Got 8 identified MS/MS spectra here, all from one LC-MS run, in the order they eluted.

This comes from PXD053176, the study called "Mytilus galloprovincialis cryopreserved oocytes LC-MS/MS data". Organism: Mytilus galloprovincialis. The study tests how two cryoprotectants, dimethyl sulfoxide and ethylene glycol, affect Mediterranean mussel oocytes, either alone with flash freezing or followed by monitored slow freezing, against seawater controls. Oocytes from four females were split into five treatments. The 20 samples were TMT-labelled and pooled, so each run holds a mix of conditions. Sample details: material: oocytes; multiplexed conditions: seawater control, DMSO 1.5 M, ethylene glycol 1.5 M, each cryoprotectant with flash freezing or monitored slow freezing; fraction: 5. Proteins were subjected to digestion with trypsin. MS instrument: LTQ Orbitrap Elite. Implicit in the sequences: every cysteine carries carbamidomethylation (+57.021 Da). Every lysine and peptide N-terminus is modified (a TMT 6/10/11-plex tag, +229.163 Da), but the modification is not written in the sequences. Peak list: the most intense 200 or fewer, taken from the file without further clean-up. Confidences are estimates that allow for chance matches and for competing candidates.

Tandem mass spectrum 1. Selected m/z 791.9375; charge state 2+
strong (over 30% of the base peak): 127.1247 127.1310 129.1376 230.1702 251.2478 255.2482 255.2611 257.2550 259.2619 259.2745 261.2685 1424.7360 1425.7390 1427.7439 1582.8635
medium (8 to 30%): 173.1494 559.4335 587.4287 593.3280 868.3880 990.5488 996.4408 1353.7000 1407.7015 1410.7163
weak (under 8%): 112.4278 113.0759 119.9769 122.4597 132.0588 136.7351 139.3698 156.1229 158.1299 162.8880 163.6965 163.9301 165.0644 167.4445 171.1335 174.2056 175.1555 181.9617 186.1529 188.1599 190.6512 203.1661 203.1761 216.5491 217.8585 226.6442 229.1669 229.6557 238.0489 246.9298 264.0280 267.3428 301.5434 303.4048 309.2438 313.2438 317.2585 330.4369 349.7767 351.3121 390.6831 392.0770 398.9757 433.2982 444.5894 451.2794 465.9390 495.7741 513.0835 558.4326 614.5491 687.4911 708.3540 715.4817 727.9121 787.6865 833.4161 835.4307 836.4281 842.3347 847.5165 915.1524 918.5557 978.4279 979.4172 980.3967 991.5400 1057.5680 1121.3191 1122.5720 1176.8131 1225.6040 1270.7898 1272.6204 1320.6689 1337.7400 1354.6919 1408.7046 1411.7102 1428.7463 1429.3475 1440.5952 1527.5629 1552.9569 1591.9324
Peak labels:
127.1247 reporter
127.1310 reporter
129.1376 reporter
230.1702 cleaved tag
433.2982 y2
495.7741 b4++
559.4335 a1
587.4287 b1
593.3280 y3
687.4911 a2
708.3540 y4
715.4817 b2
847.5165 a3
868.3880 y5
978.4279 y6-H2O
979.4172 y6-NH3
990.5488 b4
996.4408 y6
1582.8635 precursor
First choice: KQCDCGK (0.90)
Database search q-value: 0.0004
Stretches of unproven order: G6-K7

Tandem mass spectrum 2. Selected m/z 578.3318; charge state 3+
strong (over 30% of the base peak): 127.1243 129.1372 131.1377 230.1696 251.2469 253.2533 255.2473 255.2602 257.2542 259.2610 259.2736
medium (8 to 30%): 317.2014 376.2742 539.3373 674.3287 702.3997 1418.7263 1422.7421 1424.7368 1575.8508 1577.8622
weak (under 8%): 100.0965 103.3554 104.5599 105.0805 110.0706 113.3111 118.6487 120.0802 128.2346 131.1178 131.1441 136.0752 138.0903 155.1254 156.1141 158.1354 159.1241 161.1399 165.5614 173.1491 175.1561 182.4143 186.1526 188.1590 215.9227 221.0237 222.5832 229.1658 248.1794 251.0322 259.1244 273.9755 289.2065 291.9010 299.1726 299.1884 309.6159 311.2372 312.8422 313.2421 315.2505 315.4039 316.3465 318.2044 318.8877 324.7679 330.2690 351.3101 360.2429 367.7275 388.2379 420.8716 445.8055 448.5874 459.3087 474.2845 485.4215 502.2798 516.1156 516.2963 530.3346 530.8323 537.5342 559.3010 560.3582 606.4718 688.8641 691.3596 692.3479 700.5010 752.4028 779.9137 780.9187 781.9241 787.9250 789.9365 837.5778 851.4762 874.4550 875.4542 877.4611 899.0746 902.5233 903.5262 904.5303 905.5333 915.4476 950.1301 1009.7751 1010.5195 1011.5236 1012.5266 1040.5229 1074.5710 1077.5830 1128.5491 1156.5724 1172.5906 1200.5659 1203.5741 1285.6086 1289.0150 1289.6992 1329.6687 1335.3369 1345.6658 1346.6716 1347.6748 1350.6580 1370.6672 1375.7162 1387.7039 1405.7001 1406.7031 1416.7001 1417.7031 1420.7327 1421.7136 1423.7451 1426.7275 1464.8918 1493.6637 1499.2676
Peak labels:
127.1243 reporter
129.1372 reporter
131.1377 reporter
131.1441 reporter
136.0752 immonium Y
230.1696 cleaved tag
289.2065 a1
317.2014 b1
318.2044 b1 M+1
360.2429 a2
376.2742 y1
388.2379 b2
474.2845 a3
502.2798 b3
516.2963 b6++
530.3346 y4++
539.3373 y2
559.3010 b4
674.3287 b5
702.3997 y3
First choice: SANGDKYYK (0.90)
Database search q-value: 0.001
Stretches of unproven order: none

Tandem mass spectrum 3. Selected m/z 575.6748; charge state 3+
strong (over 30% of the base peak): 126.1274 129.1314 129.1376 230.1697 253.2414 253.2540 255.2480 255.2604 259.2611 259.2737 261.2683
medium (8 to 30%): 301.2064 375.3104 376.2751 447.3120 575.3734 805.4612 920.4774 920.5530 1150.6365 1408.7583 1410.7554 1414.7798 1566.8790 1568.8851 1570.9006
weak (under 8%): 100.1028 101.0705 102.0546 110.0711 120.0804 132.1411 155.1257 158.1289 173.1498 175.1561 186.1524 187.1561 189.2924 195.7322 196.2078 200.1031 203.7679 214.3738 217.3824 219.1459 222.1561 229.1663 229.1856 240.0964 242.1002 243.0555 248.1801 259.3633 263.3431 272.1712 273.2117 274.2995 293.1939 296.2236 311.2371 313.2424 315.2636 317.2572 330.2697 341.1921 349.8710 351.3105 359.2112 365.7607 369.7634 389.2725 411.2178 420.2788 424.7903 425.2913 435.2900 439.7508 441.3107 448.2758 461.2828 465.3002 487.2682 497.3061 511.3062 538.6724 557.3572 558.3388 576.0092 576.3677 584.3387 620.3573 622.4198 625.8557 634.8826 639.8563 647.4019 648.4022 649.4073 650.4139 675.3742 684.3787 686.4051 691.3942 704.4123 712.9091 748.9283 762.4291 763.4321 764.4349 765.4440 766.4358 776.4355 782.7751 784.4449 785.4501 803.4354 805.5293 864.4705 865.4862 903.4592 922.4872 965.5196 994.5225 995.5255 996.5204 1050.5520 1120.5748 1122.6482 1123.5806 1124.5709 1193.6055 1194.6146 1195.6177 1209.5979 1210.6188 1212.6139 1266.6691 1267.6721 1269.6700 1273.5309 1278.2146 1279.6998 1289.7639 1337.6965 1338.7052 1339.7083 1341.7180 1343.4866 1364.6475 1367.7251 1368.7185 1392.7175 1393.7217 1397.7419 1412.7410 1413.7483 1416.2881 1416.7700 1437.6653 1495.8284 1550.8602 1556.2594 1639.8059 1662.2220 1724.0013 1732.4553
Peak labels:
101.0705 immonium Q
102.0546 immonium E
120.0804 immonium F
126.1274 reporter
129.1314 reporter
129.1376 reporter
230.1697 cleaved tag
273.2117 a1
301.2064 b1
376.2751 y1
420.2788 a2
447.3120 y2
448.2758 b2
511.3062 b5++
557.3572 y3-H2O
558.3388 y3-NH3
639.8563 b7++
675.3742 b8++
686.4051 y4-H2O
704.4123 y4
712.9091 y8++
805.4612 y5
805.5293 b3
903.4592 y6-NH3
920.4774 y6
920.5530 b4
First choice: AFKDTEQAK (0.90)
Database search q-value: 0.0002
Stretches of unproven order: E6-Q7

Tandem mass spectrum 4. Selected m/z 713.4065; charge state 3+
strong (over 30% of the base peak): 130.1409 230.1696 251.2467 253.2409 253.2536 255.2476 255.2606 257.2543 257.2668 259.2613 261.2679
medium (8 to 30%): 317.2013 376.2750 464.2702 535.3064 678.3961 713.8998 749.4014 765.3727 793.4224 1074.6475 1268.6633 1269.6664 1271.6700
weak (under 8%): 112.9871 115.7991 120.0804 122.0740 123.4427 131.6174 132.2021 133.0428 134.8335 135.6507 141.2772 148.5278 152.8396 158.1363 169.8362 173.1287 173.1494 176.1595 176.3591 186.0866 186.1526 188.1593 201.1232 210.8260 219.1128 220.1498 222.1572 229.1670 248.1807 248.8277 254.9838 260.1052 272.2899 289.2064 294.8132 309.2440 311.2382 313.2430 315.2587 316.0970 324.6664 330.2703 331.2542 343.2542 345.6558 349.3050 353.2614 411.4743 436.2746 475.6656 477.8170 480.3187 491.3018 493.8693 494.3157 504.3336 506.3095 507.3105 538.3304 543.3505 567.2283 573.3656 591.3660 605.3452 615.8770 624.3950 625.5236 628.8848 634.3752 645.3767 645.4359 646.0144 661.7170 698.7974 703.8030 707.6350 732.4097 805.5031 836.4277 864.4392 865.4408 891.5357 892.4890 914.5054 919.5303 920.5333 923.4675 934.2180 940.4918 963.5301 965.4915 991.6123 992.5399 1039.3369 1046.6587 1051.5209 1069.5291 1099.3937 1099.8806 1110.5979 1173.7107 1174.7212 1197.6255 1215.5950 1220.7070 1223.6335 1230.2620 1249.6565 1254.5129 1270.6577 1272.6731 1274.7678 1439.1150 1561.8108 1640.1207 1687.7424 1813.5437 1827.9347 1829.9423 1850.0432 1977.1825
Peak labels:
130.1409 reporter
133.0428 immonium C(cam)
230.1696 cleaved tag
315.2587 a1
343.2542 b1
376.2750 y1
491.3018 y2
494.3157 b5++
605.3452 y3
628.8848 b8-H2O++
765.3727 y4
864.4392 y5
865.4408 y5 M+1
965.4915 y6
1046.6587 a6
1074.6475 b6
1173.7107 b7
1174.7212 b7 M+1
1274.7678 b8
First choice: LTKGESVTVCNDK (0.90)
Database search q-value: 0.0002
Stretches of unproven order: T2-E5
Likely interfering peptide: SFAVDSSQK/2 at m/z 713.90, with b2 464.2702, y2 504.3336, b3 535.3064, y3 591.3660, b4 634.3752, y4 678.3961, b5 749.4014, y5 793.4224, b6 836.4277, y6 892.4890, b7 923.4675, y7 963.5301, b8 1051.5209, y8 1110.5979

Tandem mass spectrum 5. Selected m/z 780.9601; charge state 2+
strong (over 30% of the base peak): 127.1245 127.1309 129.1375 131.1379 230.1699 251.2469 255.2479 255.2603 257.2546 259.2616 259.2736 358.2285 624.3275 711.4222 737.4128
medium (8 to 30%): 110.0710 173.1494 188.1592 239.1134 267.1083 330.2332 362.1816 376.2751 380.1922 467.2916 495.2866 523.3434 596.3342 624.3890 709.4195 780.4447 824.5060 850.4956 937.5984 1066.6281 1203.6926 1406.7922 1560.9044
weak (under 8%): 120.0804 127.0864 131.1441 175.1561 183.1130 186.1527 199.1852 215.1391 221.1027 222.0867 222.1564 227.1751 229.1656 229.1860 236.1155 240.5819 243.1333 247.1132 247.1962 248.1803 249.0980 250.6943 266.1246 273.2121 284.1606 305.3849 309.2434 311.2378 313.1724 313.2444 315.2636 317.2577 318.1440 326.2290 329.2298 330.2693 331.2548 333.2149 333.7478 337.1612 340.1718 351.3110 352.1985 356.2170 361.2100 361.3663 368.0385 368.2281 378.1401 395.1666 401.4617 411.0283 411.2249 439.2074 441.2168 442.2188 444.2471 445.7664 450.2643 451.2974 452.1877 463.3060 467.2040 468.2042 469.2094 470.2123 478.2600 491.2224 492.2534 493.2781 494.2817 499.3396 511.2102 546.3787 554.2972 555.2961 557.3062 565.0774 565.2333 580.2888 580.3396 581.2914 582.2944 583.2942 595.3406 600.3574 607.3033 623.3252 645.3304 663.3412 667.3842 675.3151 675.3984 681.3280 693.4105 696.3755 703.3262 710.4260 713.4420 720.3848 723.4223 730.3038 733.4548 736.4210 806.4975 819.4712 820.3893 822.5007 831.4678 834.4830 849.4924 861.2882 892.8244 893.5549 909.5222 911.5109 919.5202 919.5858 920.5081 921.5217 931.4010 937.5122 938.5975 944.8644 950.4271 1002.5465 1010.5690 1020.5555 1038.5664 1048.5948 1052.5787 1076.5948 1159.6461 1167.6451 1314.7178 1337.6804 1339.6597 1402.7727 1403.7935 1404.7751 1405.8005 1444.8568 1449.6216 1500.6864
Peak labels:
110.0710 immonium H
120.0804 immonium F
127.1245 reporter
127.1309 reporter
129.1375 reporter
131.1379 reporter
131.1441 reporter
230.1699 cleaved tag
330.2332 a1
356.2170 y4++
358.2285 b1
362.1816 int. HEI-H2O
376.2751 y1
380.1922 int. HEI
467.2916 a2
478.2600 b2-NH3
493.2781 int. HEII
494.2817 int. HEII M+1
495.2866 b2
523.3434 y2
596.3342 a3
607.3033 b3-NH3
624.3275 b3
624.3890 y3
693.4105 y4-H2O
709.4195 a4
710.4260 a4 M+1
711.4222 y4
720.3848 b4-NH3
737.4128 b4
806.4975 y5-H2O
822.5007 a5
824.5060 y5
850.4956 b5
919.5202 b6-H2O
919.5858 y6-H2O
920.5081 b6-NH3
937.5984 y6
938.5975 y6 M+1
1020.5555 b7-H2O
1038.5664 b7
1066.6281 y7
1203.6926 y8
1560.9044 precursor
First choice: QHEIISTFK (0.99)
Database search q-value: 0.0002
Stretches of unproven order: none

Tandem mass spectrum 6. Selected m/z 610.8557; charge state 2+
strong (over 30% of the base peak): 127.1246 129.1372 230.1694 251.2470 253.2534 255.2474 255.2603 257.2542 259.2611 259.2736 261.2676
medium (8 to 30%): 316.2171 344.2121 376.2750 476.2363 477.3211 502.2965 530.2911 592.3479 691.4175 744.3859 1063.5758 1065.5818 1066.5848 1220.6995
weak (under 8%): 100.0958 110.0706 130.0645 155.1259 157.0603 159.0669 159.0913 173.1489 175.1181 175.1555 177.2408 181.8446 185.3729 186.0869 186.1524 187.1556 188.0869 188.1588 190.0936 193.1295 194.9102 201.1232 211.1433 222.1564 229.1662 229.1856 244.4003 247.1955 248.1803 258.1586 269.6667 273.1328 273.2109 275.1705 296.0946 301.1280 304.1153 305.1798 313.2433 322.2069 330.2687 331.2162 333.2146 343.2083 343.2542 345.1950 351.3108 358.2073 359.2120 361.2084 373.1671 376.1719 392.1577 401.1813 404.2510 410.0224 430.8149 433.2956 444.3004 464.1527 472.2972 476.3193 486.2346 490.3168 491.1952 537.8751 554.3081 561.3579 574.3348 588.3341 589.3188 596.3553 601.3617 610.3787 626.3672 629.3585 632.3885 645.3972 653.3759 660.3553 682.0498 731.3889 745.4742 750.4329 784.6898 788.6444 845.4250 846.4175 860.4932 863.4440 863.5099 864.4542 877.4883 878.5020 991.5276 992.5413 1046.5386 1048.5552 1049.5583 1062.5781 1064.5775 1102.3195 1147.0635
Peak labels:
127.1246 reporter
129.1372 reporter
230.1694 cleaved tag
333.2146 a1
361.2084 b1
376.2750 y1
476.2363 b2
490.3168 y2
561.3579 y3
589.3188 b3
632.3885 y4
660.3553 b4
731.3889 b5
745.4742 y5
845.4250 b6
860.4932 y6
1220.6995 precursor
First choice: MDLAANK (0.90)
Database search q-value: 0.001
Stretches of unproven order: none

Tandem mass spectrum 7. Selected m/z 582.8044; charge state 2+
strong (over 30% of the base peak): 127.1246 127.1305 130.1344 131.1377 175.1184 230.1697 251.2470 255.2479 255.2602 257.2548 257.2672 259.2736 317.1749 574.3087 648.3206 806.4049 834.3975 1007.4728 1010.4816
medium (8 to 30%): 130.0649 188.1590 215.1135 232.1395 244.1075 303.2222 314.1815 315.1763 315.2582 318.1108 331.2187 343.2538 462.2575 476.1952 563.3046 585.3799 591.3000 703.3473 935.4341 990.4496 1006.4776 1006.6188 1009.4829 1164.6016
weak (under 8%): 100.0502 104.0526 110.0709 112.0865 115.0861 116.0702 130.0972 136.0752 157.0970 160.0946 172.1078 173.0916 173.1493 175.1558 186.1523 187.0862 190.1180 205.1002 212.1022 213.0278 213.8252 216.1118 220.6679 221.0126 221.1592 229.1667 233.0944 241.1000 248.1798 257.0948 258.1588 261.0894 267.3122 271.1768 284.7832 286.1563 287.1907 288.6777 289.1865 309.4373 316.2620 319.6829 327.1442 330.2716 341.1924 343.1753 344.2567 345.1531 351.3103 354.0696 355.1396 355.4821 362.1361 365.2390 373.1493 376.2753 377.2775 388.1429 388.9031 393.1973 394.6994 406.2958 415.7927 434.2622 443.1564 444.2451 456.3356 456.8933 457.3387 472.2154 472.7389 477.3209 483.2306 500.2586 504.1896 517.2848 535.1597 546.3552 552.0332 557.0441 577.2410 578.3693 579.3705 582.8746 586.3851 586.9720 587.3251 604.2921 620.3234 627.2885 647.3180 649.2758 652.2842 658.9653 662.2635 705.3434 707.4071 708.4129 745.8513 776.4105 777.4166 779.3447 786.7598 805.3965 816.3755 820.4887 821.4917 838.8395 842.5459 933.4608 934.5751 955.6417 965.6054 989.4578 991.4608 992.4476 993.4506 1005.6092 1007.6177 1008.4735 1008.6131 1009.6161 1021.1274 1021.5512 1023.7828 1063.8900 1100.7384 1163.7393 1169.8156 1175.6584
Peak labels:
104.0526 immonium M
112.0865 immonium R-NH3
127.1246 reporter
127.1305 reporter
130.1344 reporter
131.1377 reporter
175.1184 y1
215.1135 y2-NH3
230.1697 cleaved tag
232.1395 y2
303.2222 a1
314.1815 y3-NH3
318.1108 int. MEG
331.2187 b1
343.1753 y6-H2O++
355.1396 int. EGW-H2O
373.1493 int. EGW
434.2622 a2
444.2451 b2-H2O
462.2575 b2
472.2154 int. EGWV
500.2586 y4-NH3
504.1896 int. MEGW
517.2848 y4
563.3046 a3
574.3087 y5
591.3000 b3
620.3234 a4
648.3206 b4
703.3473 y6
806.4049 a5
834.3975 b5
933.4608 b6
1164.6016 precursor
First choice: TMEGWVGR (0.99)
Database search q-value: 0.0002
Stretches of unproven order: none

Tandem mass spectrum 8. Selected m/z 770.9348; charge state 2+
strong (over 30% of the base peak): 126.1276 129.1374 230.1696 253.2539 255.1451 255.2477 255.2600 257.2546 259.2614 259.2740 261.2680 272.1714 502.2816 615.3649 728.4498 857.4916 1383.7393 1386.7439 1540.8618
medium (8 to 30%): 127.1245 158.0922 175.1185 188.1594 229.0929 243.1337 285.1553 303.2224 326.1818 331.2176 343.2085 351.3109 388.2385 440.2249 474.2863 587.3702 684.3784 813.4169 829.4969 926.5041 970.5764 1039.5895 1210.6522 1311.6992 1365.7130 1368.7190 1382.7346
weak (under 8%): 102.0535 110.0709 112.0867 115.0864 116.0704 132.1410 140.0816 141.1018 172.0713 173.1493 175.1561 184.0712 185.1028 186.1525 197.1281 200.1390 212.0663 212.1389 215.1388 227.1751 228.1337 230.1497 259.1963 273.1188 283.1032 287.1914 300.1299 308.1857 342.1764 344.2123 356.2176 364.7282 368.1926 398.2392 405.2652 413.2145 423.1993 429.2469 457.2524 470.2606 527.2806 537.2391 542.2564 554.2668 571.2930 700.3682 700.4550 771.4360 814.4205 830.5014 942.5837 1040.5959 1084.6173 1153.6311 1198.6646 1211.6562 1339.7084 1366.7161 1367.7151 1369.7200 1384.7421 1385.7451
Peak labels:
102.0535 immonium E
112.0867 immonium R-NH3
126.1276 reporter
127.1245 reporter
129.1374 reporter
158.0922 y1-NH3
175.1185 y1
230.1696 cleaved tag
255.1451 y2-NH3
272.1714 y2
285.1553 int. GNI
300.1299 int. NNA
303.2224 a1
326.1818 y3-NH3
331.2176 b1
342.1764 int. INN
343.2085 y3
344.2123 y3 M+1
356.2176 int. ILE
388.2385 b2
398.2392 int. GNIL
413.2145 int. INNA
440.2249 y4-NH3
457.2524 y4
470.2606 int. NILE
474.2863 a3
502.2816 b3
554.2668 y5-NH3
571.2930 y5
587.3702 a4
615.3649 b4
684.3784 y6
700.4550 a5
728.4498 b5
813.4169 y7
814.4205 y7 M+1
829.4969 a6
830.5014 a6 M+1
857.4916 b6
926.5041 y8
942.5837 a7
970.5764 b7
1039.5895 y9
1040.5959 y9 M+1
1084.6173 b8
1153.6311 y10
1198.6646 b9
1210.6522 y11
1211.6562 y11 M+1
1540.8618 precursor
First choice: TGNILEINNAPR (0.99)
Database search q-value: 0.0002
Stretches of unproven order: none